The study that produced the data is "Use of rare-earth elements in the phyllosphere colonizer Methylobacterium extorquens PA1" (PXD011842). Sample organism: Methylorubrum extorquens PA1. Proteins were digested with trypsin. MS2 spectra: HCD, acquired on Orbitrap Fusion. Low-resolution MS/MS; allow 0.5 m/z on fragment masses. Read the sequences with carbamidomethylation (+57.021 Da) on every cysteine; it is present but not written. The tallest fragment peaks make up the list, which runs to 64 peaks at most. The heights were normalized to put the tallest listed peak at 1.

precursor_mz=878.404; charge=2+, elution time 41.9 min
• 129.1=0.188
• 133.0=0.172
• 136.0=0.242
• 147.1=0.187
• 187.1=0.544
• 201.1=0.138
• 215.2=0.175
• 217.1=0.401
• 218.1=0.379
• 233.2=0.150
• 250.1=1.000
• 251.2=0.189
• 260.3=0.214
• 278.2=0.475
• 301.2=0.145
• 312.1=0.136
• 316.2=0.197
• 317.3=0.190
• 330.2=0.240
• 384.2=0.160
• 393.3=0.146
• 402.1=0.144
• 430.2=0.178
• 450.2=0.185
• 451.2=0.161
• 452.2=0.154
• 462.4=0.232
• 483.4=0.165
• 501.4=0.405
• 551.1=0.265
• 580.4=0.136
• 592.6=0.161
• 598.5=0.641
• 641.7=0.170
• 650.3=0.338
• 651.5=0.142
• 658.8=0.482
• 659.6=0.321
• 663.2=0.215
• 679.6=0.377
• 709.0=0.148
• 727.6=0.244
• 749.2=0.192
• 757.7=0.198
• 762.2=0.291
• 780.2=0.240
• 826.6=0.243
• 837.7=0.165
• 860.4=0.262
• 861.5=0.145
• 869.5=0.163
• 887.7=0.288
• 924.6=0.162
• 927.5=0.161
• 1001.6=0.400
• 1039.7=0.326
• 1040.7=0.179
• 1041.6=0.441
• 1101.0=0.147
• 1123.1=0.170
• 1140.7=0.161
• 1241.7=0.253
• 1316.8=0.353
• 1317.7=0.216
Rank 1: TIDGQTVNTFNDM[+15.9949]QR
P(correct): 0.99
Modifications: oxidation on M13
Molecular formula: C71H114N22O28S
Theoretical neutral mass: 1754.7894 Da
Source protein: Zinc metalloprotease (rseP, A0A1P8QV53)
Position in protein: 174-188
Observed mass: 1754.793 Da
What each peak is:
450.2  y3
679.6  y5
826.6  y6
927.5  y7
1041.6  y8
1140.7  y9
1241.7  y10
215.2  b2
330.2  b3
598.5  b6-H2O
187.1  a2
869.5  parent-H2O++